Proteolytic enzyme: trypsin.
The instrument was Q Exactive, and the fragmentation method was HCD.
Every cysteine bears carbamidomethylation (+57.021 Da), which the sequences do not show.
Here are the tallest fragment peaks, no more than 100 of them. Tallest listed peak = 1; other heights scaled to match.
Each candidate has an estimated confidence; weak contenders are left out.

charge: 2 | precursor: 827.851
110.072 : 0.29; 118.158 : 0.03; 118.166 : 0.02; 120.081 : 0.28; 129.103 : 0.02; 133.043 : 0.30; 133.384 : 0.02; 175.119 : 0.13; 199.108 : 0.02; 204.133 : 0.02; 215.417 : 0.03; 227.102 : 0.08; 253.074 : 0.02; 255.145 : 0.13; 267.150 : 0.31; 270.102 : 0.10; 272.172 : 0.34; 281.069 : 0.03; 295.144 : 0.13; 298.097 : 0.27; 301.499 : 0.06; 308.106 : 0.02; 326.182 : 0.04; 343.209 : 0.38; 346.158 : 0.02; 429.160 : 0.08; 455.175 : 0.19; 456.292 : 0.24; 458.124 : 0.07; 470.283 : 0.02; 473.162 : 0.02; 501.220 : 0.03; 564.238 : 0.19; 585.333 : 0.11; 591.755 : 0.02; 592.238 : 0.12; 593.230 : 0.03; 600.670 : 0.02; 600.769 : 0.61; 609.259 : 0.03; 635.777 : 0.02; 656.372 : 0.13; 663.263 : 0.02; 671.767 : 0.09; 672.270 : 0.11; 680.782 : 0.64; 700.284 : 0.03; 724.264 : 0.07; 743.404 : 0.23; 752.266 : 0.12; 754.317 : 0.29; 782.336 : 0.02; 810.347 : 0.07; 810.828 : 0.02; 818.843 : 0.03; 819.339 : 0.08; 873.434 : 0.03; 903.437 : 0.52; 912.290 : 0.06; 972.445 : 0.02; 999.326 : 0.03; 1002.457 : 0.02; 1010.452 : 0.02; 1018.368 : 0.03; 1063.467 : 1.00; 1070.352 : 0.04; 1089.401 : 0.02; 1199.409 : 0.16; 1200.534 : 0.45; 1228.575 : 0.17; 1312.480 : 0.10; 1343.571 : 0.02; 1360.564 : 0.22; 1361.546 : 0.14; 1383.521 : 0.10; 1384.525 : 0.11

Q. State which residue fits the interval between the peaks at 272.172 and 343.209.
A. Measured gap 71.037 versus residue mass 71.037: a match to alanine (A).

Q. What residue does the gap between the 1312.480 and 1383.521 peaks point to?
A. They sit 71.041 apart, and that matches alanine (A) (residue mass 71.037).

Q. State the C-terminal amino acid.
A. R, that is, arginine.

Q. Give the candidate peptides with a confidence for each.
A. FFCHCCSAEIAPR 0.99

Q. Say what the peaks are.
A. 1063.467 = y(9), 680.782 = y(11)++, 600.769 = y(10)++, 903.437 = y(8), 1200.534 = y(10), 343.209 = y(3), 272.172 = y(2), 267.150 = a(2), 133.043 = imm(C(cam)), 110.072 = imm(H), 754.317 = y(12)++, 120.081 = imm(F), 298.097 = CH internal, 456.292 = y(4), 743.404 = y(7), 1360.564 = y(11), 564.238 = a(4), 455.175 = b(3), 1199.409 = b(9), 295.144 = b(2), 175.119 = y(1), 656.372 = y(6), 255.145 = y(2)-NH3, 752.266 = b(5), 592.238 = b(4), 585.333 = y(5), 1384.525 = b(11) 13C, 672.270 = y(11)-NH3++, 270.102 = CH-CO internal, 1312.480 = b(10), 1383.521 = b(11), 819.339 = p-NH3++, 912.290 = b(6), 326.182 = y(3)-NH3, 818.843 = p-H2O++, 999.326 = b(7), 308.106 = FC internal, 591.755 = y(10)-H2O++

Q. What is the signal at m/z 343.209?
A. The annotation at m/z 343.209 is y(3), which stands for the last 3 residues (APR), charge 1+.